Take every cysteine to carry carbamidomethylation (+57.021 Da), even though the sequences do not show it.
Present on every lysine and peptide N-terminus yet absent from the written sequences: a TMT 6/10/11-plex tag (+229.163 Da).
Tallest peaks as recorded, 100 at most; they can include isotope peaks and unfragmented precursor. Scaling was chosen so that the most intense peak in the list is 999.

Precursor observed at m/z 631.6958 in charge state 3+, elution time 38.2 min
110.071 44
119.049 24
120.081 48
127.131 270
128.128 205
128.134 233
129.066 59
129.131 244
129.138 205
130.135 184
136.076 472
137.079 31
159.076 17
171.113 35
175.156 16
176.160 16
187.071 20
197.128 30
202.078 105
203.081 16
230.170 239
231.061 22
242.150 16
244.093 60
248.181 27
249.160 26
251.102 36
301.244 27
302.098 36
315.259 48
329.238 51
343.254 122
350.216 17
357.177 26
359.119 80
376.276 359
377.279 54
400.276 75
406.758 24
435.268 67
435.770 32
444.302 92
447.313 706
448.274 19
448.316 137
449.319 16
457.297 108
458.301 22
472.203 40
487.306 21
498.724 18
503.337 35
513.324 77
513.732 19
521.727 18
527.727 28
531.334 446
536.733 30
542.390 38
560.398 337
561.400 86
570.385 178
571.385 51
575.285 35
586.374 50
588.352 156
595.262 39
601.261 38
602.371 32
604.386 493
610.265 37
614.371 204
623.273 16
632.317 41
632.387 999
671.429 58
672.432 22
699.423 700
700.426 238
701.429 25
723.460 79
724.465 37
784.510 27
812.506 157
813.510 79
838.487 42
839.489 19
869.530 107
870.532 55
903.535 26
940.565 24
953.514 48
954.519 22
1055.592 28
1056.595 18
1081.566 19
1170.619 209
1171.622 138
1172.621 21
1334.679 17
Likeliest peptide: VAGLEIGADDYLAK
Conf.: 99%
Modifications: only the fixed ones; Chemical formula: C80[13C]8H143N17[15N]2O26; Calculated monoisotopic mass: 1892.0661 Da; Precursor error: -0.3 ppm; Explained intensity: 65%; Backbone bonds with an ion: 13 of 13; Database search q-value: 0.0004
What each peak is: reporter ion 127.131, reporter ion 128.128, reporter ion 128.134, int AG 129.066, reporter ion 129.131, reporter ion 129.138, reporter ion 130.135, immonium Y 136.076, immonium Y M+1 137.079, int AD-CO 159.076, int GL 171.113, int AD 187.071, tag ion 230.170, int DD 231.061, int AGL 242.150, int GAD 244.093, a1 301.244, int ADD 302.098, b1 329.238, int IGAD 357.177, int GADD 359.119, y1 376.276, y1 M+1 377.279, b2 400.276, y2 447.313, y2 M+1 448.316, y2 M+2 449.319, b3 457.297, b3 M+1 458.301, y3-H2O 542.390, y3 560.398, y3 M+1 561.400, b4 570.385, b4 M+1 571.385, a5 671.429, a5 M+1 672.432, b5 699.423, b5 M+1 700.426, b5 M+2 701.429, y4 723.460, y4 M+1 724.465, a6 784.510, b6 812.506, b6 M+1 813.510, y5 838.487, y5 M+1 839.489, b7 869.530, b7 M+1 870.532, b8 940.565, y6 953.514, y6 M+1 954.519, b9 1055.592, b9 M+1 1056.595, y8 1081.566, b10 1170.619, b10 M+1 1171.622, b10 M+2 1172.621

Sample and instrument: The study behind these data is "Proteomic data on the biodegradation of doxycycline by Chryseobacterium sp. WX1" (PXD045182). The sample was sourced from Chryseobacterium sp. P567. Sample details: strain: WX1; material: cells; time: 24 h; medium: doxycycline degradation medium. enzyme=trypsin. MS/MS on Orbitrap Exploris 480, fragmentation by HCD.